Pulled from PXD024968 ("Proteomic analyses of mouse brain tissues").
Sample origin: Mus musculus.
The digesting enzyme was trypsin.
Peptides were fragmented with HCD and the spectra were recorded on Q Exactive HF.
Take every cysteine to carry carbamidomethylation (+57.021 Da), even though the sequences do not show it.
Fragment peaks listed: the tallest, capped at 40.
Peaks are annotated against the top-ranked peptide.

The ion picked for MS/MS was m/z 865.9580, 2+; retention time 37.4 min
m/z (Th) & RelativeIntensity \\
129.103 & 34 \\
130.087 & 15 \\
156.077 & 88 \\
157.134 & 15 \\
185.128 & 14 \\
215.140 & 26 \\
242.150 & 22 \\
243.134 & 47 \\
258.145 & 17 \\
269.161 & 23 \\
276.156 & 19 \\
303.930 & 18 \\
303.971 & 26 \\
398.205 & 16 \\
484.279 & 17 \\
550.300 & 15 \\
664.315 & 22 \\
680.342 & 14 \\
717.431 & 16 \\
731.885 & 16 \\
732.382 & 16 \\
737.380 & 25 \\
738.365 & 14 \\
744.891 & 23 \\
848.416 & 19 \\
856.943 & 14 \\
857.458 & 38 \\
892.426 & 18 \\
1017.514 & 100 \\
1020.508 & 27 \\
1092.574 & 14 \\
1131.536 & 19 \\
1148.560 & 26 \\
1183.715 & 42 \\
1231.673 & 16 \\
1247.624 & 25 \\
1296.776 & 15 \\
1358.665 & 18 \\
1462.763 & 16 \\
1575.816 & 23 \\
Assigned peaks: 156.08: y1 +H, 269.16: y2 +L, 398.21: y3 +E, 664.32: y5 +HE, 892.43: y7 +EV, 1020.51: y8 +K, 1148.56: y9 +Q, 1247.62: y10 +V, 744.89: y12++ +IQ, 243.13: b2 +EI, 484.28: b4 +IQ, 1462.76: b12, 731.89: b12++, 1575.82: b13 +L, 1131.54: y9-NH3, 1358.67: y11-NH3, 215.14: a2, 856.94: prec-H2O++, 857.46: prec-NH3++, 242.15: int. IQ, 258.15: int. KE, 732.38: b12++ iso1
Peptide matches:
1. EIIQVQKEVHEELH (confidence 0.99)
Formula: C76H123N21O25 | Theoretical neutral mass: 1729.8999 Da | Precursor mass error: +0.9 ppm | Cleavages seen: 9 of 13 | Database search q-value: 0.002 | Source protein: Titin (Ttn, A2ASS6) | Residues: 10035-10048 | Neutral mass: 1729.901 Da | Order taken from the database: E1-I2, I3-Q4, E8-V9, H10-E11